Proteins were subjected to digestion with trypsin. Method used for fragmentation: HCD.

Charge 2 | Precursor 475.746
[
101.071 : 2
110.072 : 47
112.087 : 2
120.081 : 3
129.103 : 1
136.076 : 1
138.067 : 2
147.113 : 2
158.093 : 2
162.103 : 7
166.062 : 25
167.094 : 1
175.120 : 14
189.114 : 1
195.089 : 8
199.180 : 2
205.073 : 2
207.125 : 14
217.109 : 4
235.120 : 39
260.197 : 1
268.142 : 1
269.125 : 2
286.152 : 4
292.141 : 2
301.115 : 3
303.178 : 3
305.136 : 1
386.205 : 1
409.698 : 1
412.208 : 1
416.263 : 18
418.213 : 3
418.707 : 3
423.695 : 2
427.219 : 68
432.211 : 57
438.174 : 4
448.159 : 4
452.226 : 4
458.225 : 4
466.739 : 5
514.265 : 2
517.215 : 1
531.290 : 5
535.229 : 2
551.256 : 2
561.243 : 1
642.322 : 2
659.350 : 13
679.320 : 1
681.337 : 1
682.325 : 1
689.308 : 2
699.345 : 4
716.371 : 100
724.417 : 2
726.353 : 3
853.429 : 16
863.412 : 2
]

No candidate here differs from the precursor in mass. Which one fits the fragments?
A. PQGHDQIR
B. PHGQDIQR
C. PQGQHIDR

B

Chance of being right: 0.99
Peaks accounted for: 175.120 is y1, 303.178 is y2, 416.263 is y3, 531.290 is y4, 659.350 is y5, 716.371 is y6, 853.429 is y7, 427.219 is y7^2, 235.120 is b2, 292.141 is b3, 535.229 is b5, 158.093 is y1-NH3, 286.152 is y2-NH3, 514.265 is y4-NH3, 642.322 is y5-NH3, 699.345 is y6-NH3, 418.213 is y7-H2O^2, 418.707 is y7-NH3^2, 217.109 is b2-H2O, 517.215 is b5-H2O, 207.125 is a2, 466.739 is precursor-H2O^2, 167.094 is HG-CO internal, 195.089 is HG internal, 301.115 is GQD internal, 438.174 is HGQD internal, 101.071 is immonium Q, 110.072 is immonium H, 112.087 is immonium R-NH3